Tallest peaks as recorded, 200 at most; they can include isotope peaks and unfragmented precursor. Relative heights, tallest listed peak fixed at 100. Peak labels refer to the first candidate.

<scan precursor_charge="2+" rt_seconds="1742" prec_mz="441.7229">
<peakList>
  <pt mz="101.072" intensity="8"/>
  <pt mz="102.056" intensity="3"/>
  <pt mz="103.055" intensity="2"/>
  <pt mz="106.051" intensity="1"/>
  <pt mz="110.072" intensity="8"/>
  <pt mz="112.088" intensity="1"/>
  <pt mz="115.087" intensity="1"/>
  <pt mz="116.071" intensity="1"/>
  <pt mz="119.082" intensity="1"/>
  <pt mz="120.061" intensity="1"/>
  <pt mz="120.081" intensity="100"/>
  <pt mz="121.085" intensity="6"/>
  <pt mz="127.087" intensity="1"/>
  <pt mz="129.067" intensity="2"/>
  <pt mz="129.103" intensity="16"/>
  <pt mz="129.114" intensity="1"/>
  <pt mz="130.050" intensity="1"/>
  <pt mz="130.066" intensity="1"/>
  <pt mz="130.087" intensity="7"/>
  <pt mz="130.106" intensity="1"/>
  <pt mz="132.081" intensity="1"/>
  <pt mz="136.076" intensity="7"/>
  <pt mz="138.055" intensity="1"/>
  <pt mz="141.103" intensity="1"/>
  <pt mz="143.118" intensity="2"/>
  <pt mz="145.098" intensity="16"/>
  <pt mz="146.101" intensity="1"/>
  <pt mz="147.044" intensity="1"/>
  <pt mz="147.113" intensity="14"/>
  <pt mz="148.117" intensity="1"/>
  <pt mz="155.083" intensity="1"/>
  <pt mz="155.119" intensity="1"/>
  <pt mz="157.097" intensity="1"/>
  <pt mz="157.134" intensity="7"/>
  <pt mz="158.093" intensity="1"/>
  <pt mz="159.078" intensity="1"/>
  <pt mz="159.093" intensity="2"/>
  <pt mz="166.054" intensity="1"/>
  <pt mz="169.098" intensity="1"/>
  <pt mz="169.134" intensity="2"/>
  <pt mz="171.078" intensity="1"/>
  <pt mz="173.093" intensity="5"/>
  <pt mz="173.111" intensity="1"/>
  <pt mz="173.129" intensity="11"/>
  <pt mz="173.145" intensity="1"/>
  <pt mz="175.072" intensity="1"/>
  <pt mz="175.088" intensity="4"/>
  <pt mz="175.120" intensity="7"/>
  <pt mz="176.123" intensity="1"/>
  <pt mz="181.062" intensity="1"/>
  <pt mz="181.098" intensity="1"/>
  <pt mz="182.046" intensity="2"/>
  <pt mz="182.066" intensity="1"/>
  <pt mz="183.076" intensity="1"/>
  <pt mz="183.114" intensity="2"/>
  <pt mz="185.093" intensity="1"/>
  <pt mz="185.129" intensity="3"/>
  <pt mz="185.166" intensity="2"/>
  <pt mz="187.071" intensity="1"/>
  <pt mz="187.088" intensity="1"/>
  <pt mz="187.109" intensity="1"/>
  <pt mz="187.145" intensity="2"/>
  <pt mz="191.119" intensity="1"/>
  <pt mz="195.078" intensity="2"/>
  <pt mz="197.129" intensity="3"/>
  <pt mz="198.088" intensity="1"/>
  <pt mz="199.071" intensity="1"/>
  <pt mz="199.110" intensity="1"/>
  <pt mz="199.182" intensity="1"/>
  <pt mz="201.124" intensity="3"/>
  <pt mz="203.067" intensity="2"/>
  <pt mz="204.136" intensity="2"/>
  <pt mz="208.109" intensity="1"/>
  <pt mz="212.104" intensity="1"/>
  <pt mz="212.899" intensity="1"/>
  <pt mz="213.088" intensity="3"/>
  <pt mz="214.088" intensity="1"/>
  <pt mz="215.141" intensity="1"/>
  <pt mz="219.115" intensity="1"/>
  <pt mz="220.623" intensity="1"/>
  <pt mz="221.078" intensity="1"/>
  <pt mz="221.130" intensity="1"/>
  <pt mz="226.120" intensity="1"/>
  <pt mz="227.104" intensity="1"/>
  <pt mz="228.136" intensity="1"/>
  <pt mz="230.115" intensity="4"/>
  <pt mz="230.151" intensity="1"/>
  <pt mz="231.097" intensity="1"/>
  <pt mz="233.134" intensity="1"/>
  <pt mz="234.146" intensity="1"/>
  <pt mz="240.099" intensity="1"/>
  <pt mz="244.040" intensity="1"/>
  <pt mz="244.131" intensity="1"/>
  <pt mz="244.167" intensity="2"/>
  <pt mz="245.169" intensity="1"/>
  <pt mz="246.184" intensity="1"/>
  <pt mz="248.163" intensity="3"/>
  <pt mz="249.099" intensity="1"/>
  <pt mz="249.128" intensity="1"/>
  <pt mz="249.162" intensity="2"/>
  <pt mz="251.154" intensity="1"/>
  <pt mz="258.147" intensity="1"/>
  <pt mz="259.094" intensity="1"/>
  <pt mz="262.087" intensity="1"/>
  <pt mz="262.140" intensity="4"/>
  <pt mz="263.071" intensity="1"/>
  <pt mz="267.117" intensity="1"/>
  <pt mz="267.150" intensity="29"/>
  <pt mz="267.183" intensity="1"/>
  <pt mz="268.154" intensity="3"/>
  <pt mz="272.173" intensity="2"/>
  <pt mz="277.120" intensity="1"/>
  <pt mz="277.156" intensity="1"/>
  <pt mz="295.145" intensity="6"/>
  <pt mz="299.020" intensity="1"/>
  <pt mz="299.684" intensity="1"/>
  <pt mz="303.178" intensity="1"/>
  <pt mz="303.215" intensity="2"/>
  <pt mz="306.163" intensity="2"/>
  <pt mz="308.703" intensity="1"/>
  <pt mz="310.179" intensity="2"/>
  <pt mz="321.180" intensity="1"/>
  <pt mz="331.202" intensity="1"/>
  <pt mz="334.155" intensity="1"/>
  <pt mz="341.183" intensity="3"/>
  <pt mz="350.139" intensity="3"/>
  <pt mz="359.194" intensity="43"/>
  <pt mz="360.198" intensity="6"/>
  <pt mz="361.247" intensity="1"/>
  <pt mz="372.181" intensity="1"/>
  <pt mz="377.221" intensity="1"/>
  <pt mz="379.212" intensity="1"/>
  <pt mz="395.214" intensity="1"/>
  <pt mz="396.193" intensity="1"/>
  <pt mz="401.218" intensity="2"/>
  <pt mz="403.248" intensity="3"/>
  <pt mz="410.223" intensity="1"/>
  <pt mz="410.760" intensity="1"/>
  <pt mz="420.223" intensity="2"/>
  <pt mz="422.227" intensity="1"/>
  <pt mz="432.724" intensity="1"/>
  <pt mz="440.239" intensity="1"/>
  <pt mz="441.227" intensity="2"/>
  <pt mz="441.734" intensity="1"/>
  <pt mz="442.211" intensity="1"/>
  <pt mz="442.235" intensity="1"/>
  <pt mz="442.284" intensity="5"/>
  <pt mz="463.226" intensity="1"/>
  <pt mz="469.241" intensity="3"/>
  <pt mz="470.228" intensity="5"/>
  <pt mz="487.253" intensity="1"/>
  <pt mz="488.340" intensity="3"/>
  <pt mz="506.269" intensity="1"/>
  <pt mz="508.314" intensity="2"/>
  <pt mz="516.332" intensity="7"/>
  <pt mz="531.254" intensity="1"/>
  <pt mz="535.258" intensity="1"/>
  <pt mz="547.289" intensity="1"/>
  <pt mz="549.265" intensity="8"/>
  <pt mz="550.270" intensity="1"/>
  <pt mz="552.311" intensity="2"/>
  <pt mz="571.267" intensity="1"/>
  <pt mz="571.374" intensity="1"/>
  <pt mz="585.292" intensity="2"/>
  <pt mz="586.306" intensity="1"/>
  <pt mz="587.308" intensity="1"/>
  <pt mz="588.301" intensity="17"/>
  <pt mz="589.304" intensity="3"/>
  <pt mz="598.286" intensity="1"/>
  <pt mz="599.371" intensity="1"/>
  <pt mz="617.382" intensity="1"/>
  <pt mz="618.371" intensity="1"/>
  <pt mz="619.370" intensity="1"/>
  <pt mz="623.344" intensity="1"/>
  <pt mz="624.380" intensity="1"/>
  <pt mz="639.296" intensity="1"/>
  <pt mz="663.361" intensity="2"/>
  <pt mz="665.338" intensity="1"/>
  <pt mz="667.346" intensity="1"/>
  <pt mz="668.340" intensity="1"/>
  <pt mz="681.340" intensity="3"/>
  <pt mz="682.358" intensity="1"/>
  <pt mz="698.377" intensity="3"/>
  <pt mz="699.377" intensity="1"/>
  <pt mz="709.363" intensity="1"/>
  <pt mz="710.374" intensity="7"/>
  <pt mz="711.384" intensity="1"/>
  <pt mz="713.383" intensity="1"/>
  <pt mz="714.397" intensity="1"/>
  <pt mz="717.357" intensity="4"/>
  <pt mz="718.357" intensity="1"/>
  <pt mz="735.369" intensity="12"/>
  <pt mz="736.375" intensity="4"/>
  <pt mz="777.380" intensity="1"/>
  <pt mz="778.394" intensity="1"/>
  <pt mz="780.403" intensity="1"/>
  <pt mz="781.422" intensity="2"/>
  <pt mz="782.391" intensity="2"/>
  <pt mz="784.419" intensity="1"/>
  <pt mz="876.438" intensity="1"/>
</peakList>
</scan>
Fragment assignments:
m/z 147.113: y1 +K
m/z 262.140: y2 +D
m/z 359.194: y3 +P
m/z 487.253: y4 +Q
m/z 244.131: y4^2
m/z 588.301: y5 +T
m/z 735.369: y6 +F
m/z 295.145: b2 +FF
m/z 396.193: b3 +T
m/z 129.103: y1-H2O
m/z 130.087: y1-NH3
m/z 341.183: y3-H2O
m/z 469.241: y4-H2O
m/z 470.228: y4-NH3
m/z 717.357: y6-H2O
m/z 267.150: a2
m/z 185.093: int. PD-CO
m/z 212.104: int. TQ-H2O
m/z 213.088: int. PD
m/z 226.120: int. QP
m/z 230.115: int. TQ
m/z 101.072: Q immonium
m/z 120.081: F immonium
m/z 121.085: F immonium isotope
m/z 148.117: y1 isotope
m/z 268.154: a2 isotope
m/z 360.198: y3 isotope
m/z 589.304: y5 isotope
m/z 718.357: y6-H2O isotope
m/z 736.375: y6 isotope
Match: FFTQPDK (prob. 0.99)
Chemical formula: C42H59N9O12
Precursor error: +3.3 ppm
Intensity explained: 51%
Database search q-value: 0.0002
Precursor neutral mass: 881.431 Da
Probable second peptide in the scan: TASDFITK/2 at m/z 441.73, with b2 173.093, y2 248.163, y3 361.247, y4 508.314, y5 623.344, y6 710.374

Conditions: Sampled organism(s): Homo sapiens. Experimental condition: strain: U-2 OS; material: cells. Peptides were produced with trypsin as the protease. MS instrument: Q Exactive HF | fragmentation: HCD.